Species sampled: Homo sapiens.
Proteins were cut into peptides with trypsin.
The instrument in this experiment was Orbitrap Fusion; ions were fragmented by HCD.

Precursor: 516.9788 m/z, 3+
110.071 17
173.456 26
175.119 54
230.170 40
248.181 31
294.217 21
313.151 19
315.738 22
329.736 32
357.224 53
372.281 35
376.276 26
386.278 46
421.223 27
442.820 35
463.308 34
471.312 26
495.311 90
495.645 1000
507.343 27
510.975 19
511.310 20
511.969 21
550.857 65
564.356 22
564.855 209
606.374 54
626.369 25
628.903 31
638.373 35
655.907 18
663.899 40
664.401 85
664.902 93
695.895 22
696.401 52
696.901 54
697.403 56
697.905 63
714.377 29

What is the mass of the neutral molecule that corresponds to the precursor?
1547.915 Da = 3 × (m/z − 1.00728).

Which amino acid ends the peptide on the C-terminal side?
The residue is arginine (R).

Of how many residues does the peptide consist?
Number of residues: 9.

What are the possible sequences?
[TMT6plex]-K[TMT6plex]AILEDM[Oxidation]VR, probability 99%

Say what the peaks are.
175.119 y1+, 230.170 cleaved tag, 294.217 b1++, 329.736 b2++, 357.224 y3-CH4SO+, 386.278 b3++, 421.223 y3+, 442.820 b4++, 495.645 prec-CH4SO+++, 507.343 b5++, 510.975 prec-H2O+++, 511.310 prec-H2O+++ isotope, 564.855 b6++, 638.373 b7++, 714.377 y6-CH4SO+